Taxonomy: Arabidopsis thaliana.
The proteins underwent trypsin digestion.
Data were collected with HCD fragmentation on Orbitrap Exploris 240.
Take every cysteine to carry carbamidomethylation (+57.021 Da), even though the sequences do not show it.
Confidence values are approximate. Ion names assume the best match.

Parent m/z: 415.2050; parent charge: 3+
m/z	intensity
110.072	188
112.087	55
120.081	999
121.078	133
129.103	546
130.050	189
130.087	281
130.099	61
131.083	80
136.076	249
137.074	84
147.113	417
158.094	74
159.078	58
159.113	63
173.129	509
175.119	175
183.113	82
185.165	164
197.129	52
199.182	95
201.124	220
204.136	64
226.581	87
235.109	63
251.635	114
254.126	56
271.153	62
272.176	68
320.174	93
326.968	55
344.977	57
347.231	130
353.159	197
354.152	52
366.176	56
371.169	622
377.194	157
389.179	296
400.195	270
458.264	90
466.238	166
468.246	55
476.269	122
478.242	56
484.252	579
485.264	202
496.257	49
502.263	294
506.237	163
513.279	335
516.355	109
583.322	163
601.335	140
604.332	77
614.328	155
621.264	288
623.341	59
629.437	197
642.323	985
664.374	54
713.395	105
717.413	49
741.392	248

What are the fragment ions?
y1 (147.113), y3 (347.231), y4 (476.269), y5 (623.341), b2 (320.174), b3 (377.194), b4 (506.237), b5 (621.264), y1-18 (129.103), y1-17 (130.087), y4-18 (458.264), a4 (478.242), imm(R-17) (112.087), imm(F) (120.081), imm(Y) (136.076)

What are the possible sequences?
  RYGEDFESIK 0.99

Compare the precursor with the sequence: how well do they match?
The deviation from the calculated m/z of 415.2033 is +4.1 ppm.

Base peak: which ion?
Identity of m/z 120.081: imm(F) - the immonium ion of phenylalanine.

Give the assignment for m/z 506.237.
m/z 506.237 corresponds to b4, i.e. the first 4 residues (RYGE), charge 1+.

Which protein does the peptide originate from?
15-cis-zeta-carotene isomerase, chloroplastic (Z-ISO, Q9SAC0), residues 301 to 310 (not unique: other genes encoding it, 3).